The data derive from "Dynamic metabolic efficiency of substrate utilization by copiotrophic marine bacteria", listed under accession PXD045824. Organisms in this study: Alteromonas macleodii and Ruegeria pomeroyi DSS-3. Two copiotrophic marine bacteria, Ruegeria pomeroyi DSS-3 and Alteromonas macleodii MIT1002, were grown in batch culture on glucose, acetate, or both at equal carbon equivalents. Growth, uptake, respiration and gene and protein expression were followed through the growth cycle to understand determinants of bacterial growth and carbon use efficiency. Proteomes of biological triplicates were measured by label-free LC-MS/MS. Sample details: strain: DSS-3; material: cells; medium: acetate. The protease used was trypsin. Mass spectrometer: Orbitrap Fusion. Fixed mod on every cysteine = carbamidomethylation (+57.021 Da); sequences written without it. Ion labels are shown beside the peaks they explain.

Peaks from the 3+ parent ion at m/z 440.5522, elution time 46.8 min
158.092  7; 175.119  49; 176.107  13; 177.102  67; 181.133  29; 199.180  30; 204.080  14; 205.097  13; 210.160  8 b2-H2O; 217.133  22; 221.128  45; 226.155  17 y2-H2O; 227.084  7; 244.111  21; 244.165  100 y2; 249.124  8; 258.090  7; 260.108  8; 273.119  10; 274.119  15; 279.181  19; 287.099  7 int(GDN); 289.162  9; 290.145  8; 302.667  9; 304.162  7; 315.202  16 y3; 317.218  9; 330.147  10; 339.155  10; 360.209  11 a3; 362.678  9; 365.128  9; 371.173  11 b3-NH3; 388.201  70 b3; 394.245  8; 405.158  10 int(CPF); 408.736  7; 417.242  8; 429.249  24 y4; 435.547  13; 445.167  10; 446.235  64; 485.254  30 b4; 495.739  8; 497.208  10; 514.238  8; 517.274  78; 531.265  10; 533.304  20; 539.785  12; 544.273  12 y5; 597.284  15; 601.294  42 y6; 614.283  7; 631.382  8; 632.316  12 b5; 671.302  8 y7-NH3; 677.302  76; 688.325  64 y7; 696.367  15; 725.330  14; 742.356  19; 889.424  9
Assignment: KVCPFSGDNAPK
Assignment confidence: 99%
Modified residues: only the fixed ones | Elemental formula: C57H90N16O18S | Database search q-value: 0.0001 | Protein's organism: Ruegeria pomeroyi | Neutral mass: 1318.635 Da | Residues whose order the peaks leave open: K1-C3, P11-K12